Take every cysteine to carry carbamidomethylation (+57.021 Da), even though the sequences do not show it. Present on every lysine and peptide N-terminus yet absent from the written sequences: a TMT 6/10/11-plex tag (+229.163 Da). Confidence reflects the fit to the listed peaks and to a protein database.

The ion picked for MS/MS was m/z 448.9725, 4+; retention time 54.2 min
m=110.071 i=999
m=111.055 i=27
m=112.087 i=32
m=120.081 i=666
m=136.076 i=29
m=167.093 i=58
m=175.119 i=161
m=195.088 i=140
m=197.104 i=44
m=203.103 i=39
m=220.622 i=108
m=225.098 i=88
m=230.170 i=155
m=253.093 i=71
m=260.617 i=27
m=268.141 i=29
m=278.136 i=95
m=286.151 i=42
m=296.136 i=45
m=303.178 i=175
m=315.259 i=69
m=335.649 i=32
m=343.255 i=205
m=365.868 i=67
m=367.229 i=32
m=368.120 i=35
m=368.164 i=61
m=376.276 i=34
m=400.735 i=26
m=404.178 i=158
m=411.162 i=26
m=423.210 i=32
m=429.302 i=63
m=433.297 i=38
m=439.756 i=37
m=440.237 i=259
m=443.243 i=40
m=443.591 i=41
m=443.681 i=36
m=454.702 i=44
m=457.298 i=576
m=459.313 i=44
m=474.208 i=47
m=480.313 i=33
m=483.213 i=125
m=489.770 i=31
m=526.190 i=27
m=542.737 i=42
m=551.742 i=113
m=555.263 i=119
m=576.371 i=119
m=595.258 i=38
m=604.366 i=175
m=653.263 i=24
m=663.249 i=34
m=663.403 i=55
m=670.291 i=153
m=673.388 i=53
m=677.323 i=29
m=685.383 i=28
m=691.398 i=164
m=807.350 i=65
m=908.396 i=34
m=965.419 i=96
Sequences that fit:
* LNFSHGTHDDHQR (near certain, 99%)
Chemical formula: C73[13C]4H114N25[15N]O24
Error: +0.3 ppm
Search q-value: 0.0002
Species: Synechococcus elongatus
Order not fixed by the main ion series: none
Fragment ions: Imm-H (110.071), Imm-R-17 (112.087), Imm-F (120.081), int. HG-28 (167.093), y1 (175.119), int. HG (195.088), int. SH-28 (197.104), y3(2+) (220.622), int. SH (225.098), whole tag (230.170), int. HD (253.093), y4(2+) (278.136), y2-17 (286.151), int. HGT (296.136), y2 (303.178), a1 (315.259), y5(2+) (335.649), b1 (343.255), int. HDD (368.120), y9(3+) (368.164), y6(2+) (404.178), int. GTHD (411.162), y3-17 (423.210), a2 (429.302), y3 (440.237), b6(2+) (443.243), y7(2+) (454.702), b2 (457.298), y8-18(2+) (474.208), y8(2+) (483.213), y9-18(2+) (542.737), y9(2+) (551.742), y4 (555.263), a3 (576.371), y10(2+) (595.258), b3 (604.366), y5-17 (653.263), a4 (663.403), y5 (670.291), b4-18 (673.388), b10(2+) (677.323), b4 (691.398), y6 (807.350), y7 (908.396), y8 (965.419)

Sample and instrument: The sample comes from Synechococcus elongatus PCC 7942 = FACHB-805. Conditions of this sample: strain: PCC 7942; time: dawn; extract: soluble supernatant fraction. Digestion was done with trypsin. MS instrument: Orbitrap Fusion Lumos | fragmentation: HCD.